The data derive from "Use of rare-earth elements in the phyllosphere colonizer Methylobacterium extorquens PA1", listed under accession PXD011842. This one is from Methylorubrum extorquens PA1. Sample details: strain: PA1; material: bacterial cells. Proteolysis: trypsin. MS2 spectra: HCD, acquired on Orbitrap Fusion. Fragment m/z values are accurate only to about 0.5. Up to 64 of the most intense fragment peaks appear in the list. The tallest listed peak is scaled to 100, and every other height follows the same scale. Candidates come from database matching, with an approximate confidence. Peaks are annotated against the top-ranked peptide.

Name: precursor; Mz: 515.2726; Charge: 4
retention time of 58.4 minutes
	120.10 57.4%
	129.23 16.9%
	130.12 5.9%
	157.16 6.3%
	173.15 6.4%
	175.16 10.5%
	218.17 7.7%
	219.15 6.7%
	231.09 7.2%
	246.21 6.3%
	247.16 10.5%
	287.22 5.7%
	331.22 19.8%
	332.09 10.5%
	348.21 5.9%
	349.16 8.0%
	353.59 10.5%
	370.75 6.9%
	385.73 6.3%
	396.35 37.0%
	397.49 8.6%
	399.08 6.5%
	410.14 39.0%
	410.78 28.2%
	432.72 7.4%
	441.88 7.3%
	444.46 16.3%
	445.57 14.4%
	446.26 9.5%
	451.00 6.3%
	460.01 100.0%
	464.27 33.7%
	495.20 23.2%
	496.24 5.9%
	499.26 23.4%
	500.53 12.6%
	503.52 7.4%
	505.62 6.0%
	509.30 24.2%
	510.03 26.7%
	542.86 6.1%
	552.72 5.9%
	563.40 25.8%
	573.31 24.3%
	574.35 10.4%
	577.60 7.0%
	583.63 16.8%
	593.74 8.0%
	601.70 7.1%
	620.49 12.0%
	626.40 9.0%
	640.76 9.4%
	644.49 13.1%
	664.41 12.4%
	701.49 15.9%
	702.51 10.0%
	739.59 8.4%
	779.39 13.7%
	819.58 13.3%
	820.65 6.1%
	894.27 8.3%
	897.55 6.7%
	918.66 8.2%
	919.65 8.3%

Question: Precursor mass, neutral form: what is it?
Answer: A neutral mass of 2057.061 Da follows from (m/z − 1.00728) × 4.

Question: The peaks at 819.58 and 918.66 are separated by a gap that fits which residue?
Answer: Gap: 99.08 | Match: valine (V) | Residue mass: 99.07

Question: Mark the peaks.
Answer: 218.17 y2 +AK | 349.16 y3 +M | 175.16 y3 2+ | 464.27 y4 +D | 563.40 y5 +V | 664.41 y6 +T | 779.39 y7 +D | 620.49 y11 2+ | 819.58 b9 | 410.14 b9 2+ | 918.66 b10 +V | 460.01 b10 2+ | 509.30 b11 2+ +V | 640.76 b13 2+ +FD | 129.23 y1-H2O | 331.22 y3-H2O | 446.26 y4-H2O | 451.00 b10-H2O 2+ | 500.53 b11-H2O 2+ | 739.59 b15-H2O 2+ | 120.10 imm. F | 820.65 b9 isotope

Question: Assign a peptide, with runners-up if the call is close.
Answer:
1. KGLVGHGGIVVFDDTVDMAK [high, 99%]

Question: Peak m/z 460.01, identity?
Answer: The signal at m/z 460.01 corresponds to b10 2+, namely the first 10 residues (KGLVGHGGIV), charge 2+.

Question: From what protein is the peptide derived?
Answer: Formate dehydrogenase (KEC54_25360, A0AAX3WHX1), residues 408 to 427 (not unique: other genes encoding it, 2).

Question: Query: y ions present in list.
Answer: y2, y3, y4, y5, y6, y7 and y11.

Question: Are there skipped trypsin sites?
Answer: Cleavage did not occur after K1; the total is 1.